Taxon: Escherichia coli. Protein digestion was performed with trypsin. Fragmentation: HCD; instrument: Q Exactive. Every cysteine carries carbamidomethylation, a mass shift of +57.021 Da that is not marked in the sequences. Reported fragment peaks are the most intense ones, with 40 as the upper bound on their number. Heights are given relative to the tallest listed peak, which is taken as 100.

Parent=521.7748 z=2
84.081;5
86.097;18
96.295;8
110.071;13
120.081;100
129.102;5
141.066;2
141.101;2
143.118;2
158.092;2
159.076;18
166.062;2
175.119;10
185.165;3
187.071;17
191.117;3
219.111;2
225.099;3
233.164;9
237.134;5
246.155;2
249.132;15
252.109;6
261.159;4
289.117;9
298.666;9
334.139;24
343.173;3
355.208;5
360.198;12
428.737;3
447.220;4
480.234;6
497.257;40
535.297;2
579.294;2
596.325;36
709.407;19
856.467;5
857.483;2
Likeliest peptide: DAFLVHNAR
Match confidence: firm, 99%
Precursor error: -0.5 ppm
Intensity explained: 89%
Cleavages seen: 7 of 8
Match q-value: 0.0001
From protein: Putative aminohydrolase SsnA (ssnA, Q46812)
Residues: 280-288
Taxon: Escherichia coli
Order not shown by the fragments: D1-A2
Explained peaks:
Imm-L/I 86.097
Imm-H 110.071
Imm-F 120.081
y1-NH3 158.092
a2 159.076
y1 175.119
b2 187.071
internal-AF-CO 191.117
internal-AF 219.111
internal-FL-CO 233.164
internal-VH 237.134
y2 246.155
y4^2+ 249.132
internal-HN 252.109
internal-FL 261.159
y5^2+ 298.666
b3 334.139
y3-NH3 343.173
y6^2+ 355.208
y3 360.198
y7^2+ 428.737
b4 447.220
y4-NH3 480.234
y4 497.257
y5-NH3 579.294
y5 596.325
y6 709.407